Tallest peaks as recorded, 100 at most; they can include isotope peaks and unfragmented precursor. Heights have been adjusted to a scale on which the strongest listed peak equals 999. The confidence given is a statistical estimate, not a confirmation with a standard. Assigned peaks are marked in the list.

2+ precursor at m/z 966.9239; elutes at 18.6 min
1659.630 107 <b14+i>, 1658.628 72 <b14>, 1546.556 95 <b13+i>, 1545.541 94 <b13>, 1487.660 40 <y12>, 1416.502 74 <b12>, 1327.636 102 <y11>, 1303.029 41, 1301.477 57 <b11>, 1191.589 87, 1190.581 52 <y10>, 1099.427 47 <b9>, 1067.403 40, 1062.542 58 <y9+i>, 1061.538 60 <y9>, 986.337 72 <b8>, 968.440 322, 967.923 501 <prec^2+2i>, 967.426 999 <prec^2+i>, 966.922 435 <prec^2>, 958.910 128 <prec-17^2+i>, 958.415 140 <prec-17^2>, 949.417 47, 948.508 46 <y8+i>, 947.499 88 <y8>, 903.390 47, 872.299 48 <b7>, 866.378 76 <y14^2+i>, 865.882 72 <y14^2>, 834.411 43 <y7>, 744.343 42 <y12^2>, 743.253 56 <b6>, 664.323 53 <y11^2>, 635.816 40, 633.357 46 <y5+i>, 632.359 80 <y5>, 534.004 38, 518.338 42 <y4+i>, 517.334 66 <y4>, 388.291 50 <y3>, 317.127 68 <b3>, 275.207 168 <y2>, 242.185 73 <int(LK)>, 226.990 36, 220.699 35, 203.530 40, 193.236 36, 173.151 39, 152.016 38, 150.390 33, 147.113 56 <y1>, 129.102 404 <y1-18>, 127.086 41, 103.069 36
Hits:
1) AMNEC(cam)HENLSDDELKK (confidence 0.99)
Chemical formula: C77H125N23O31S2
Monoisotopic mass: 1931.8353 Da
Error: -1.1 ppm
Share of listed intensity explained: 83%
Bond coverage: 13 of 15
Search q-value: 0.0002
Source protein: Calmodulin-like isoform X1 (LOC116309065, A0A6P8J5S5)
Observed mass: 1931.833 Da
Order not shown by the fragments: A1-M2, S10-D11

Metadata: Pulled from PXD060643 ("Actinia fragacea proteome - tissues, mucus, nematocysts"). Sample source (organism): Actinia fragacea. Sample conditions: extract: SDT buffer protein extract, trypsin digest. Enzyme used for proteolysis: trypsin. Acquisition instrument: Q Exactive HF.